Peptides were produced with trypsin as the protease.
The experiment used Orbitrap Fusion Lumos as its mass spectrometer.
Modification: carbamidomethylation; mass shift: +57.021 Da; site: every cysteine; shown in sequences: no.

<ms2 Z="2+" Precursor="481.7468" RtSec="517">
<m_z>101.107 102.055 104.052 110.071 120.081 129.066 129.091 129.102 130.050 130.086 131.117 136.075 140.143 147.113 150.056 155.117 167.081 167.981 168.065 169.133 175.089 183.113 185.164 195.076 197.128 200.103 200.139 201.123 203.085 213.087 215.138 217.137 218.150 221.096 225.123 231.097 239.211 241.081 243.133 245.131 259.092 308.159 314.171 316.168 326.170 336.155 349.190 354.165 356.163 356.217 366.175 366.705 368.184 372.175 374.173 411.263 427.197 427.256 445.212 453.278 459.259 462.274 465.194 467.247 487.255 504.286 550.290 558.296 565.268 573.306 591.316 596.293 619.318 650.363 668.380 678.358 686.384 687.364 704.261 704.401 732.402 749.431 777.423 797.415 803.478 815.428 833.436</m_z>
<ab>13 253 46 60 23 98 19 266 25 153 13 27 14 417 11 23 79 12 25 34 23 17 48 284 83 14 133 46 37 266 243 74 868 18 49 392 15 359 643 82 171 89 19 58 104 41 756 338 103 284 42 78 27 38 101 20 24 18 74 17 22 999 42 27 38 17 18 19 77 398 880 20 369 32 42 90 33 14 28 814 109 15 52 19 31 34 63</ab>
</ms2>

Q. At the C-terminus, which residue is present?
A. K (lysine).

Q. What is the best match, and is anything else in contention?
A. EELELMAK (prob. 99%)

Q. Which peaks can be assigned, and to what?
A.
101.107,imm. K
102.055,a(1)
104.052,imm. M
129.102,y(1)-H2O
130.086,y(1)-NH3
147.113,y(1)
175.089,internal MA-CO
200.139,y(2)-H2O
201.123,y(2)-NH3
203.085,internal MA
215.138,internal EL-CO
217.137,internal LM-CO
218.150,y(2)
225.123,internal EL-H2O
231.097,a(2)
241.081,b(2)-H2O
243.133,internal EL
245.131,internal LM
259.092,b(2)
316.168,internal LMA
349.190,y(3)
354.165,b(3)-H2O
356.163,internal ELM-H2O
356.217,internal LEL
372.175,b(3)
374.173,internal ELM
445.212,internal ELMA
462.274,y(4)
487.255,internal LELM
573.306,y(5)-H2O
591.316,y(5)
596.293,b(5)-H2O
686.384,y(6)-H2O
704.401,y(6)
815.428,y(7)-H2O
833.436,y(7)

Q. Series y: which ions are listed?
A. y1, y2, y3, y4, y5, y6 and y7.

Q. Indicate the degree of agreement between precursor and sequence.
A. Since the calculated m/z is 481.7468, the error works out to 0.0 ppm.

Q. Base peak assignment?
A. The ion y(4) gives the peak at m/z 462.274; it corresponds to the last 4 residues (LMAK), charge 1+.

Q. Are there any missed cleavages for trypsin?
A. No, none.